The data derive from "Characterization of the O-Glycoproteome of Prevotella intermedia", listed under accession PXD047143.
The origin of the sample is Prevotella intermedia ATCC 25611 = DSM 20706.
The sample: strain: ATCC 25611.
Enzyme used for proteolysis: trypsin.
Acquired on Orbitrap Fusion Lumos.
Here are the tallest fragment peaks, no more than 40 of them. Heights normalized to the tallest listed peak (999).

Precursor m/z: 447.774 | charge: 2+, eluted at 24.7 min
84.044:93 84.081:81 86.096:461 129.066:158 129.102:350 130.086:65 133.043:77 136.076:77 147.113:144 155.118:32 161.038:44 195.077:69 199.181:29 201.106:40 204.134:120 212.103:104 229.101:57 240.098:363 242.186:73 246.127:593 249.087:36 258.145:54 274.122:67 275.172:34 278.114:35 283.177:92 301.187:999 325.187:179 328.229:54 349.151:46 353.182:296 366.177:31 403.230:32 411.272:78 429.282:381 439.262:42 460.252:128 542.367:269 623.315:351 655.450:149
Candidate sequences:
1. [Gln->pyro-Glu]-QQILKPGK | 0.99
Modifications: cyclisation to pyroglutamate on the N-terminus | Intensity explained: 69% | Bonds covered: 6 of 7 | Measured neutral mass: 893.533 Da | Order taken from the database: Q1-Q2
Interpreted peaks: 84.044: a1, 84.081: imm. K-NH3, 86.096: imm. L/I, 129.102: y1-H2O, 130.086: y1-NH3, 147.113: y1, 204.134: y2, 212.103: a2, 240.098: b2, 242.186: internal LK, 283.177: y3-H2O, 301.187: y3, 325.187: a3, 328.229: y6^2, 353.182: b3, 411.272: y4-H2O, 429.282: y4, 439.262: precursor-NH3^2, 542.367: y5, 655.450: y6